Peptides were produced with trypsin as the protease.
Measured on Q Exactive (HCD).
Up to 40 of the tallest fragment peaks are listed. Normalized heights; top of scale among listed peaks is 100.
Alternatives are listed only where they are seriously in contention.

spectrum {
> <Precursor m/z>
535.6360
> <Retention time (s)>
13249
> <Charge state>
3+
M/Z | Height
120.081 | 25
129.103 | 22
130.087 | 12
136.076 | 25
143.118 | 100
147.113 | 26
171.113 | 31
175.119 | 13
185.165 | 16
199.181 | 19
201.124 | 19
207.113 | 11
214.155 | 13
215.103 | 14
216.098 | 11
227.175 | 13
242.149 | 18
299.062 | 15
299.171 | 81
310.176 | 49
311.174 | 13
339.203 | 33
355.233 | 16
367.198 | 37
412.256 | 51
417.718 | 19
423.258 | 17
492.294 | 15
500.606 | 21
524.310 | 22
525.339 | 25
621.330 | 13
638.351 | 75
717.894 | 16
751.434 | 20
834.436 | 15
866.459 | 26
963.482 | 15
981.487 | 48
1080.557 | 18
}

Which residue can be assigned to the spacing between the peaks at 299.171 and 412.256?
Measured gap 113.085 versus residue mass 113.084: a match to leucine or isoleucine (L/I).

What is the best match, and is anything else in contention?
GIQLLVDDLNTLYK
Confidence in the match: confident, 99%

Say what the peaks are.
a2 (143.118), b3 (299.171), y5 (638.351), b4 (412.256), y2 (310.176), y8 (981.487), b2 (171.113), y1 (147.113), y7 (866.459), immonium Y (136.076), b5 (525.339), y4 (524.310), y1-18 (129.103), y6 (751.434), int. LL-28 (199.181), int. IQ (242.149), y9 (1080.557), y3 (423.258), int. IQL (355.233), y12(2+) (717.894), y8-18 (963.482), int. VD (215.103), y5-17 (621.330), int. LL (227.175), int. IQ-28 (214.155), y1-17 (130.087), int. NT (216.098)

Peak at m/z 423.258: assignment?
The peak at m/z 423.258 belongs to y3, i.e. the last 3 residues (LYK), charge 1+.